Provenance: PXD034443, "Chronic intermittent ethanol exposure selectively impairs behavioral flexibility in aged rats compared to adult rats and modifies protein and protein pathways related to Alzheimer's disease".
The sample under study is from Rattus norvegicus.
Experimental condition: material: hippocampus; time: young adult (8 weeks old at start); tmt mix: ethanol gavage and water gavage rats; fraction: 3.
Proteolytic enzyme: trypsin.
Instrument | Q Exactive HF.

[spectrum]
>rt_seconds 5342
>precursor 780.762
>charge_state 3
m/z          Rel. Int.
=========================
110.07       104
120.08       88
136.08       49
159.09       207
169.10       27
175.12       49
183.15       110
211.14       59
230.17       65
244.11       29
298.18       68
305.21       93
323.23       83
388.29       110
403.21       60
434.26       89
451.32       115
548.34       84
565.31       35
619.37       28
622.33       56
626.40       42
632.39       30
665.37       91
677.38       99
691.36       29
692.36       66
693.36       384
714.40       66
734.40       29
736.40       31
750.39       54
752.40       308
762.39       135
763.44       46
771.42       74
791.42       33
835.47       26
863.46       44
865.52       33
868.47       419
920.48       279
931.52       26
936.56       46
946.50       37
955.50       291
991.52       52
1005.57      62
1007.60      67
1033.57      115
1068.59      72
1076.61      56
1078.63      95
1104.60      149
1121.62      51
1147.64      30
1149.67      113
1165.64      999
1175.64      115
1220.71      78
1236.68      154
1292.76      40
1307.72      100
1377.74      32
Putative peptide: K[+304.2071]DEWGLAAPISPGPLTPMR [98%]
Modified residues: a TMTpro tag on K1
Elemental formula: C100[13C]7H171N25[15N]2O29S
Calculated mass: 2339.2632 Da
Backbone bonds with an ion: 14 of 18
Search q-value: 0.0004
Protein match: Microtubule-associated protein 2 (Map2, P15146)
Position in protein: 275-293
Organism: Rattus norvegicus
Order not shown by the fragments: K1-D2, P14-T16, P17-M18
Assigned peaks: 159.09 -> Imm-W; 169.10 -> AP internal; 175.12 -> y1; 183.15 -> PI-CO internal; 211.14 -> PI internal; 244.11 -> WG internal; 298.18 -> PIS internal; 305.21 -> tag ion; 403.21 -> y3; 548.34 -> b2; 677.38 -> b3; 714.40 -> y6; 771.42 -> y7; 835.47 -> a4; 863.46 -> b4; 868.47 -> y8; 920.48 -> b5; 955.50 -> y9; 1005.57 -> a6; 1033.57 -> b6; 1068.59 -> y10; 1076.61 -> a7; 1104.60 -> b7; 1147.64 -> y11-H2O; 1165.64 -> y11; 1175.64 -> b8; 1236.68 -> y12; 1307.72 -> y13